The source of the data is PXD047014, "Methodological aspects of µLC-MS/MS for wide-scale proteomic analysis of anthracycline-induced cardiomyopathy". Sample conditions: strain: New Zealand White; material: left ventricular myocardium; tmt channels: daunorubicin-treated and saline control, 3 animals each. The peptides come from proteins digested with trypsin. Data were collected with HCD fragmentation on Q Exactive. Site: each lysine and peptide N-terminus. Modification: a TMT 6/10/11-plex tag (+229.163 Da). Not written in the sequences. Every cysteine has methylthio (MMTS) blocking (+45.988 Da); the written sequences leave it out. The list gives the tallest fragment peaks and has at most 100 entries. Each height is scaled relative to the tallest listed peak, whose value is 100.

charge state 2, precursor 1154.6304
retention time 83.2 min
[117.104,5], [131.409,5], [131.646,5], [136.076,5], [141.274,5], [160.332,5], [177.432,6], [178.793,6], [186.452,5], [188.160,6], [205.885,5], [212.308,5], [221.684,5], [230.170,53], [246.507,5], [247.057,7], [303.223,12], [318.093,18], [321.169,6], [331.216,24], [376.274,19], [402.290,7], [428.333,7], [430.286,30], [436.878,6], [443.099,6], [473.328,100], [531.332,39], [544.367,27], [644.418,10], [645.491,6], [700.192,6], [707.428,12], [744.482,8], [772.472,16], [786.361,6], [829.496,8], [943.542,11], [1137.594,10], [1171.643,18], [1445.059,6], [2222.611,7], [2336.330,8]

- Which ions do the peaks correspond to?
  y1 +K (376.27); y2 +P (473.33); y3 +A (544.37); y4 +Y (707.43); y8 (1137.59); b1 +T (331.22); b2 +V (430.29); b3 +T (531.33); b4 +L (644.42); b5 +Q (772.47); b6 +G (829.50); b7 +N (943.54); b9 +LD (1171.64); a1 (303.22); a2 (402.29); a5 (744.48); int(PC) (247.06); int(PCA) (318.09); immonium Y (136.08); intact tag (230.17)

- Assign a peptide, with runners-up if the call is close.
  TVTLQGNLDPCALYAPK
Match confidence: 99%

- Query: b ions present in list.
  b1, b2, b3, b4, b5, b6, b7 and b9.

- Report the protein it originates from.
  Uroporphyrinogen decarboxylase (UROD, G1SL80), residues 298 to 314.